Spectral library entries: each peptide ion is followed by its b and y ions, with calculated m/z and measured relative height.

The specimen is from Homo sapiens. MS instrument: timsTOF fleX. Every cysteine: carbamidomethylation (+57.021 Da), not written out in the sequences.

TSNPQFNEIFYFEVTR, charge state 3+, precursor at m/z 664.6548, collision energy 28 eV
303.130	46	b3
375.235	53	y3
407.708	87	y6++
504.278	100	y4
651.346	76	y5
675.310	79	b6
814.409	24	y6
918.395	85	b8
961.478	67	y7
1031.479	21	b9
1178.548	49	b10

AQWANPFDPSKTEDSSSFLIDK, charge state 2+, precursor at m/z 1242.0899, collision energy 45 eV
375.224	4	y3
457.219	4	b4
571.262	4	b5
896.472	11	y8
930.410	5	b8
1241.590	9	y11
1242.590	100	b11
1343.638	8	b12

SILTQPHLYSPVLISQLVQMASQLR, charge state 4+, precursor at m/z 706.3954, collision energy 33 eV
314.207	87	b3
503.294	33	y4
570.806	63	b10++
574.331	51	y5
630.840	62	y11++
705.371	8	y6
725.409	9	b13++
781.951	75	b14++
833.430	100	y7
889.496	72	b16++
932.498	34	y8
1045.582	52	y9
1140.605	8	b10
1260.673	19	y11